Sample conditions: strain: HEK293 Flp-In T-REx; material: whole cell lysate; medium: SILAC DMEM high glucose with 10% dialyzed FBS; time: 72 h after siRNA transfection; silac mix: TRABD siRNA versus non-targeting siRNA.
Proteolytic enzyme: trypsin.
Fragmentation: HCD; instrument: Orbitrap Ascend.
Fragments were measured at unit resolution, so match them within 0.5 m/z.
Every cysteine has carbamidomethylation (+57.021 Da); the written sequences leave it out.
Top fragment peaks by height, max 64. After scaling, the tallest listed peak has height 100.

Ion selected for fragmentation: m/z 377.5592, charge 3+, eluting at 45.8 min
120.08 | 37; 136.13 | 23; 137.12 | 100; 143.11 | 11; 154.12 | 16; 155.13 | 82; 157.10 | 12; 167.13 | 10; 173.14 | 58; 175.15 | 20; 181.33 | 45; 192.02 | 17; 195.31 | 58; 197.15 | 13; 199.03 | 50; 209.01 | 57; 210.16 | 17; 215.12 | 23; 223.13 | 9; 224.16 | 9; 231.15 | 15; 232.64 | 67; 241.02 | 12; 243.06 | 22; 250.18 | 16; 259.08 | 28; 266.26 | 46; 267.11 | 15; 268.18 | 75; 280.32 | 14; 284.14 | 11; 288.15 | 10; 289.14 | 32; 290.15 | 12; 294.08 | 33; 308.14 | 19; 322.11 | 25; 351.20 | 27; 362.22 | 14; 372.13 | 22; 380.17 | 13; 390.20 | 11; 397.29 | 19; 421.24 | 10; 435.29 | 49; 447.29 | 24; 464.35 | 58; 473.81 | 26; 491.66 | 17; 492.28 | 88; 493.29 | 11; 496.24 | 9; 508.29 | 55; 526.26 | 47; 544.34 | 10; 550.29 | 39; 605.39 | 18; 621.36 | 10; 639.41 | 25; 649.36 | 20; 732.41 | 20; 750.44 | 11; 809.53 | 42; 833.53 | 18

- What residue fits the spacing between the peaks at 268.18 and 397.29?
  The gap equals 129.11 and corresponds to glutamate (E), which has a residue mass of 129.04.

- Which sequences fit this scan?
  LAHGLLEELK[Label:13C(6)15N(2)]
Posterior probability: 0.99

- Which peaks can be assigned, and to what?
  - 137.12: y1-H2O
- 155.13: y1
- 157.10: a2
- 167.13: b2-H2O
- 250.18: y2-H2O
- 268.18: y2
- 322.11: b3
- 351.20: a4
- 380.17: y3-NH3
- 397.29: y3
- 473.81: y8²⁺
- 492.28: b5
- 493.29: b5 13C
- 526.26: y4
- 605.39: b6
- 639.41: y5
- 809.53: y7

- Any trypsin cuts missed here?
  It has none.

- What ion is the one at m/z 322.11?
  The peak at m/z 322.11 comes from b3, that is, the first 3 residues (LAH), charge 1+.

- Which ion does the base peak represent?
  It is y1-H2O at m/z 137.12: the last residue (K), charge 1+ after loss of water.

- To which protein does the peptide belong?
  Stalled ribosome sensor GCN1 (GCN1, Q92616), residues 600 to 609.